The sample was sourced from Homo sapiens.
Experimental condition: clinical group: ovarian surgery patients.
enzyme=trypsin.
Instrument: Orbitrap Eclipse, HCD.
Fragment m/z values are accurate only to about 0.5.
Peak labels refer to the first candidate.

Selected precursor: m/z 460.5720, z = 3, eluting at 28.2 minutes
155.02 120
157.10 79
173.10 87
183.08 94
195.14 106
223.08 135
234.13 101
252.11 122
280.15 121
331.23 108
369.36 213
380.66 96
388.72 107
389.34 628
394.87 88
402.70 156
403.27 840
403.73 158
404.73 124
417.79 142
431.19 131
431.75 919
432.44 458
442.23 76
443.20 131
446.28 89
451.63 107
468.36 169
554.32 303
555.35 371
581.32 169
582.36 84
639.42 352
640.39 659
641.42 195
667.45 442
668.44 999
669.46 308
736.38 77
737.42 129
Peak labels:
- 331.23: y3 +VGR
- 468.36: y4 +H
- 581.32: y5 +L
- 737.42: y7 +GV
- 369.36: y7++
- 417.79: y12+++
- 157.10: y1-H2O
- 183.08: b2-H2O
- 173.10: a2
- 582.36: y5 isotope
Proposed peptides:
#1 EAENQAGVLHVGR (fairly confident, 90%)
Modified residues: none
Molecular formula: C57H94N20O20
Calculated monoisotopic mass: 1378.6953 Da
Mass error: -0.8 ppm
Share of listed intensity explained: 13%
Cleavages seen: 5 of 12
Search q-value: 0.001
Protein: Eukaryotic translation initiation factor 4E type 1B (EIF4E1B, A6NMX2)
Residues: 194-206
Species: Homo sapiens